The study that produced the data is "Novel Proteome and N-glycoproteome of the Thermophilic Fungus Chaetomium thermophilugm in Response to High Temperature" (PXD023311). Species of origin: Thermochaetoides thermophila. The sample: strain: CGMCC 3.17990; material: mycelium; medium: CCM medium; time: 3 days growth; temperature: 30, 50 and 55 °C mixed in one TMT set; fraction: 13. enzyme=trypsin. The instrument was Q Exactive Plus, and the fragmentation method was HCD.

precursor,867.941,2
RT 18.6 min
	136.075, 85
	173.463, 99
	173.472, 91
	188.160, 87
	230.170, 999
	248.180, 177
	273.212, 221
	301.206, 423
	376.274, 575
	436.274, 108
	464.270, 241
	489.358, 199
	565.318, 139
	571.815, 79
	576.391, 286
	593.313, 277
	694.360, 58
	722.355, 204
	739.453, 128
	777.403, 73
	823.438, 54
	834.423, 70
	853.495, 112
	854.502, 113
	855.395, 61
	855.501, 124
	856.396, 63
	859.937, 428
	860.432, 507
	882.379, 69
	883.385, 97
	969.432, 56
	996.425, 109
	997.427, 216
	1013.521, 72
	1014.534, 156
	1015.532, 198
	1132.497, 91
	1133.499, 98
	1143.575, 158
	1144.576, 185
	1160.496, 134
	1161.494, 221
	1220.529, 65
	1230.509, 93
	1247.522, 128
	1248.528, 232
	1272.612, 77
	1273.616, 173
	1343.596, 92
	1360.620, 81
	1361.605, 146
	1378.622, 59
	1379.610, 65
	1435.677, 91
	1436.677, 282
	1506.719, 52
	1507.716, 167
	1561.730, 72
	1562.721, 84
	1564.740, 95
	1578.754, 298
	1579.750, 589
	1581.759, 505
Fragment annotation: 376.274 (y1), 489.358 (y2), 576.391 (y3), 739.453 (y4), 853.495 (y5), 1013.521 (y6), 301.206 (b1), 464.270 (b2), 593.313 (b3), 722.355 (b4), 882.379 (b5), 996.425 (b6), 273.212 (a1), 436.274 (a2), 565.318 (a3), 694.360 (a4), 136.075 (immonium Y), 230.170 (cleaved tag), 854.502 (y5 isotope), 855.501 (y5 2nd isotope)
Hits:
- [+229.1629]-AYEEC[+57.0215]NYSLK[+229.1629] | 99%
Explained intensity: 40%; Bond coverage: 9 of 9; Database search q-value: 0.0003; Precursor neutral mass: 1733.867 Da